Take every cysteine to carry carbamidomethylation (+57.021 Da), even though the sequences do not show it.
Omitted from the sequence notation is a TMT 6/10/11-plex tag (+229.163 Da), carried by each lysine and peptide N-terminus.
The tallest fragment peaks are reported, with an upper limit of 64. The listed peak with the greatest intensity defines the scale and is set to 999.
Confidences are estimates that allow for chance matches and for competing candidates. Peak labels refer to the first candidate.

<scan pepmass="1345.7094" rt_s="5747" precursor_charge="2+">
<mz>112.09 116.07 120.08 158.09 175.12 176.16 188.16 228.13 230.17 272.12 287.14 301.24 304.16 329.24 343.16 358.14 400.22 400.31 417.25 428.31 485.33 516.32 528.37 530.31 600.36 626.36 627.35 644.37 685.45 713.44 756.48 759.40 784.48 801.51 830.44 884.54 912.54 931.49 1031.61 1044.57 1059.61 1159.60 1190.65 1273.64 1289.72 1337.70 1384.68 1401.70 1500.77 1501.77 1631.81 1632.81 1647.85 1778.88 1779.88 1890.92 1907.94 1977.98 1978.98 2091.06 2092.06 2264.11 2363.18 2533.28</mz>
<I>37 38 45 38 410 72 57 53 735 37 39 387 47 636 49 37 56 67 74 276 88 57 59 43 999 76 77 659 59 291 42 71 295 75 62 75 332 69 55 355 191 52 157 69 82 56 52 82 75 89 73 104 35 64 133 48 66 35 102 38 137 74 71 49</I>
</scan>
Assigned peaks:
112.09 → Imm-R-NH3
120.08 → Imm-F
158.09 → y_1-NH3
175.12 → y_1
228.13 → int(VQ)
230.17 → intact tag
272.12 → int(VGD)
287.14 → y_2-NH3
301.24 → a_1
304.16 → y_2
329.24 → b_1
343.16 → int(NDL)
358.14 → int(QND)
400.22 → y_3-NH3
400.31 → a_2
417.25 → y_3
428.31 → b_2
485.33 → b_3
516.32 → y_4
600.36 → b_4
626.36 → y_5-H2O
627.35 → y_5-NH3
644.37 → y_5
685.45 → a_5
713.44 → b_5
756.48 → a_6
759.40 → y_6
784.48 → b_6
830.44 → y_7
884.54 → a_7
912.54 → b_7
931.49 → y_8
1031.61 → a_8
1044.57 → y_9
1059.61 → b_8
1159.60 → y_10
1190.65 → b_9
1273.64 → y_11
1289.72 → b_10
1384.68 → y_12-NH3
1401.70 → y_12
1500.77 → y_13
1501.77 → y_13 iso1
1631.81 → y_14
1632.81 → y_14 iso1
1778.88 → y_15
1779.88 → y_15 iso1
1977.98 → y_17
2091.06 → y_18
Top hit: VVGDLAQFMVQNDLTADQVLER 0.99
Mods: only the fixed ones
Molecular formula: C114[13C]4H193N30[15N]O38S
Monoisotopic mass: 2689.3948 Da
Precursor mass error: +3.5 ppm
Intensity explained: 89%
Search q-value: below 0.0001
Precursor neutral mass: 2689.404 Da

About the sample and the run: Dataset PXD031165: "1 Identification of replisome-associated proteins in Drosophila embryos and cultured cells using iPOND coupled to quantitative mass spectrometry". Species: Drosophila melanogaster. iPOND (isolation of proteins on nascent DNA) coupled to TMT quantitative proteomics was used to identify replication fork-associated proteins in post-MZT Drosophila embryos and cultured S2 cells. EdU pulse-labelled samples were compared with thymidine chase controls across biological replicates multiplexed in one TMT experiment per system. The sample: extract: iPOND streptavidin pull-down of EdU-labelled nascent chromatin; multiplexed conditions: EdU pulse and thymidine chase replicates. Proteins were digested with trypsin. Fragmentation type: HCD.